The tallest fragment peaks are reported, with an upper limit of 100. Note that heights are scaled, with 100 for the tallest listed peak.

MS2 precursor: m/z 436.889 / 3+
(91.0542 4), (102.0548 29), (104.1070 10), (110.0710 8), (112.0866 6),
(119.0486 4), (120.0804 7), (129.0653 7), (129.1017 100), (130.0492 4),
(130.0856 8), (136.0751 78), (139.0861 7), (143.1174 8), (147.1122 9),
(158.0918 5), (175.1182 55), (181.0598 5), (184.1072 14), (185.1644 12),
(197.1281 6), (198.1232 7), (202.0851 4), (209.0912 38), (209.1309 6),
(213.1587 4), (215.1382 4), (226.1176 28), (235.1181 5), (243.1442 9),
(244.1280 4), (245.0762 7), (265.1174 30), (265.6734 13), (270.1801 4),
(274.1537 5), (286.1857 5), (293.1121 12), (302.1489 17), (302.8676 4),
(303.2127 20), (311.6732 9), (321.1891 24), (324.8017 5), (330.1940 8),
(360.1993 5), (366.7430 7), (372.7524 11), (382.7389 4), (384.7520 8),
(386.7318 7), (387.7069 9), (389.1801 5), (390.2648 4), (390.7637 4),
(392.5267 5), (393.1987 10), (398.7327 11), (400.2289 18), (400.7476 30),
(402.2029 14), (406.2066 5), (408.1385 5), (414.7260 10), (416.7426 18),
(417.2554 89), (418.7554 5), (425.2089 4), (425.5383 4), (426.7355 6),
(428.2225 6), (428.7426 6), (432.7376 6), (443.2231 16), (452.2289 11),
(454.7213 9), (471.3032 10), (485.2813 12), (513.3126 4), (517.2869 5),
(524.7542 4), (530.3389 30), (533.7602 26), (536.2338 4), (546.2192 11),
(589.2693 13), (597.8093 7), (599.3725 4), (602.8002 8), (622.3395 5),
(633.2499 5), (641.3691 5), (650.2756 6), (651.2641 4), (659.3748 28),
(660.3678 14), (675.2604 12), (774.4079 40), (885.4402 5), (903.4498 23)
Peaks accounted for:
y1	175.1182
y2	303.2127
y3	417.2554
y3^2	209.1309
y4	530.3389
y4^2	265.6734
y5	659.3748
y5^2	330.1940
y6	774.4079
y6^2	387.7069
y7	903.4498
y7^2	452.2289
y8^2	533.7602
y9^2	597.8093
b2	243.1442
b3	406.2066
b5	650.2756
y1-17	158.0918
y2-17	286.1857
y3-17	400.2289
y4-17	513.3126
y5-18	641.3691
y5-18^2	321.1891
y7-18	885.4402
y7-18^2	443.2231
y8-18^2	524.7542
b2-17	226.1176
b3-17	389.1801
b5-17	633.2499
int(ED)	245.0762
int(YE-28)	265.1174
int(YE)	293.1121
int(YED)	408.1385
int(KYED)	536.2338
immonium E	102.0548
immonium R-17	112.0866
immonium Y	136.0751
Best hit: NKYEDEINKR, 99%
Mods: none; Chemical formula: C55H89N17O20; Calculated mass: 1307.6470 Da; Bond coverage: 9 of 9

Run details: Sample organism: Mus musculus. Conditions of this sample: treatment: anti-DBT antibody pull-down. Proteolytic enzyme: trypsin. Instrument: Q Exactive, HCD.